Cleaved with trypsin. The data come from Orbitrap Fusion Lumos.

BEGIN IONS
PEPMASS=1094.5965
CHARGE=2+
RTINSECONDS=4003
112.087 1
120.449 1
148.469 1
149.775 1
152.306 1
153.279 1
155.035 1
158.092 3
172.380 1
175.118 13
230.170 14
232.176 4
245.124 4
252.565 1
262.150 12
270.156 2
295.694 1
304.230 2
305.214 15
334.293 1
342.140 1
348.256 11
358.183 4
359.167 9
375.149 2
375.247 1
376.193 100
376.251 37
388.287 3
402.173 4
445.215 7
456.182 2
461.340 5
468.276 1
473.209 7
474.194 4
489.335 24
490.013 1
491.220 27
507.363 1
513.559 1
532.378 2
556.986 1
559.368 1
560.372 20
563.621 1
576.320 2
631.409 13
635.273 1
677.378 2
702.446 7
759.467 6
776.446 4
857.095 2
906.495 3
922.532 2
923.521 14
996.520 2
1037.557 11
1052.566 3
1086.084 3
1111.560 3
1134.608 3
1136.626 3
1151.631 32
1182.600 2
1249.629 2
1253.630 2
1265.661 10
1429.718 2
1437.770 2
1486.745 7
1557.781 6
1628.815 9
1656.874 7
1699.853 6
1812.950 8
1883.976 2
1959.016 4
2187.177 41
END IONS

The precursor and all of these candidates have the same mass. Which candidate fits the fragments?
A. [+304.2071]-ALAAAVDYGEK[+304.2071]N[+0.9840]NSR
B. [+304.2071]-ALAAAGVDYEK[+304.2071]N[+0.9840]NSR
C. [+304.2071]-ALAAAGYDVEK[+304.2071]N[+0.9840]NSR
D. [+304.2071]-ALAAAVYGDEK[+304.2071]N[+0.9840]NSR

Answer: C ([+304.2071]-ALAAAGYDVEK[+304.2071]N[+0.9840]NSR).

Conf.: firm, 99%
Fragment annotation:
ion	m/z
Imm-R-NH3	112.087
y1-NH3	158.092
y1	175.118
y2-NH3	245.124
y2	262.150
whole tag	305.214
a1	348.256
y3-H2O	358.183
y3-NH3	359.167
y3	376.193
b1	376.251
a2	461.340
y4-H2O	473.209
y4-NH3	474.194
b2	489.335
y4	491.220
a3	532.378
b3	560.372
y7²⁺	576.320
b4	631.409
internal EK[+304.2071]N[+0.9840]	677.378
b5	702.446
b6	759.467
internal DVEK[+304.2071]	776.446
y5-NH3	906.495
b7	922.532
y5	923.521
b8	1037.557
y6	1052.566
parent-NH3²⁺	1086.084
y7-NH3	1134.608
b9	1136.626
y7	1151.631
y8-NH3	1249.629
b10	1265.661
y9	1429.718
y10	1486.745
y11	1557.781
y12	1628.815
y13	1699.853
y14	1812.950